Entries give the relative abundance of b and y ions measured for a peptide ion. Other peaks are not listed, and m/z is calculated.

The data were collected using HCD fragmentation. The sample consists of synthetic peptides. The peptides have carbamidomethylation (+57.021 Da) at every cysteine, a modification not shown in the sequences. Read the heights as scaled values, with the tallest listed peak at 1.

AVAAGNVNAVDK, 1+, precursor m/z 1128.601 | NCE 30
171.113: 0.070 "b2"
242.150: 0.190 "b3"
262.140: 0.260 "y2"
313.187: 0.160 "b4"
361.208: 0.120 "y3"
432.245: 0.320 "y4"
484.251: 0.540 "b6"
546.288: 1.000 "y5"
583.320: 0.520 "b7"
645.357: 0.390 "y6"
697.363: 0.390 "b8"
759.400: 0.180 "y7"
768.400: 0.730 "b9"
816.421: 0.420 "y8"
867.468: 0.170 "b10"
887.458: 0.370 "y9"
958.495: 0.450 "y10"
982.495: 0.140 "b11"

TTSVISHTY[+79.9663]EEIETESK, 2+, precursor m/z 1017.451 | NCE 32
147.113: 0.240 "y1"
203.103: 0.190 "b2"
234.145: 1.000 "y2"
290.135: 0.260 "b3"
363.187: 0.320 "y3"
389.203: 0.410 "b4"
464.235: 0.830 "y4"
502.287: 0.150 "b5"
593.278: 0.580 "y5"
664.774: 0.270 "b11(2+)"
706.362: 0.260 "y6"
723.295: 0.550 "y11(2+)"
726.378: 0.160 "b7"
766.811: 0.840 "y12(2+)"
823.353: 0.580 "y13(2+)"
827.426: 0.150 "b8"
835.404: 0.140 "y7"
872.888: 0.120 "y14(2+)"
916.404: 0.490 "y15(2+)"
964.447: 0.130 "y8"
1199.498: 0.240 "b10"
1207.477: 0.280 "y9"
1308.524: 0.610 "y10"
1328.541: 0.540 "b11"
1441.625: 0.300 "b12"
1445.583: 0.360 "y11"
1532.615: 0.640 "y12"
1570.667: 0.220 "b13"

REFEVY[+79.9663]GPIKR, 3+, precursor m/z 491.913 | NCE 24
175.119: 0.130 "y1"
257.179: 0.310 "y4(2+)"
281.635: 0.030 "b4(2+)"
285.690: 0.490 "y5(2+)"
286.151: 0.040 "b2"
303.214: 0.210 "y2"
407.205: 0.500 "y6(2+)"
416.298: 0.090 "y3"
433.219: 0.180 "b3"
452.684: 0.150 "b6(2+)"
456.739: 0.580 "y7(2+)"
481.194: 0.040 "b7(2+)"
513.351: 0.370 "y4"
562.262: 1.000 "b4"
570.372: 0.650 "y5"
594.794: 0.080 "y9(2+)"
659.316: 0.050 "y10(2+)"
661.330: 0.820 "b5"
813.402: 0.540 "y6"
904.360: 0.240 "b6"
912.470: 0.040 "y7"
961.382: 0.230 "b7"
1171.518: 0.040 "b9"